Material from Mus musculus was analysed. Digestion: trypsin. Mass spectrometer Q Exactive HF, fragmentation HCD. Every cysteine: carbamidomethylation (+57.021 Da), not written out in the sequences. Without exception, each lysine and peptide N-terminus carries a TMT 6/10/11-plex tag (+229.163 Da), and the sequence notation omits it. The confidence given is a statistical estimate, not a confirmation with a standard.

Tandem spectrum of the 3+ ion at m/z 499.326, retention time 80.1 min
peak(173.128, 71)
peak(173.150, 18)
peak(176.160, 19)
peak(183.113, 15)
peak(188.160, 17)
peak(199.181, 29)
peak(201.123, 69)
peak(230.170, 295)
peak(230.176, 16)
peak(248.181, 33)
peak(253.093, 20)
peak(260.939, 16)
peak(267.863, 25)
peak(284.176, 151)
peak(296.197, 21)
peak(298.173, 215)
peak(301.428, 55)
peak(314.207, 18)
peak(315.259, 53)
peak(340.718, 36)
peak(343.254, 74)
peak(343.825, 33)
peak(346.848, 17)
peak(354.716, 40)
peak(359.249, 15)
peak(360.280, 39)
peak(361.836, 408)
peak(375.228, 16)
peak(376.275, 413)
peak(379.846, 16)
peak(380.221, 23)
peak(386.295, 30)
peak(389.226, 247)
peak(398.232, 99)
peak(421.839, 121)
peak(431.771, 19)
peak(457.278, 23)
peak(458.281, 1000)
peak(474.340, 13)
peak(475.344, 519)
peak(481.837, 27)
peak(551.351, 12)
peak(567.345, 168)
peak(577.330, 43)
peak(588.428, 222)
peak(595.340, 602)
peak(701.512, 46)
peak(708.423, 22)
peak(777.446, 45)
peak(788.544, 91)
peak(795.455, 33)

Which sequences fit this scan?
IDHLSLIVK
Probability: 99%

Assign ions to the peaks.
458.281	b2
595.340	b3
475.344	y2
376.275	y1
230.170	whole tag
389.226	b5-H2O++
588.428	y3
298.173	b3++
567.345	a3
398.232	b5++
788.544	y5
343.254	b1
173.128	int. LS-CO
201.123	int. LS
315.259	a1
701.512	y4
777.446	b5-H2O
577.330	b3-H2O
354.716	b4++
795.455	b5
708.423	b4
296.197	int. LSL-H2O
253.093	int. DH
314.207	int. LSL
183.113	int. LS-H2O
359.249	y1-NH3

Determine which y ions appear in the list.
y1, y2, y3, y4 and y5.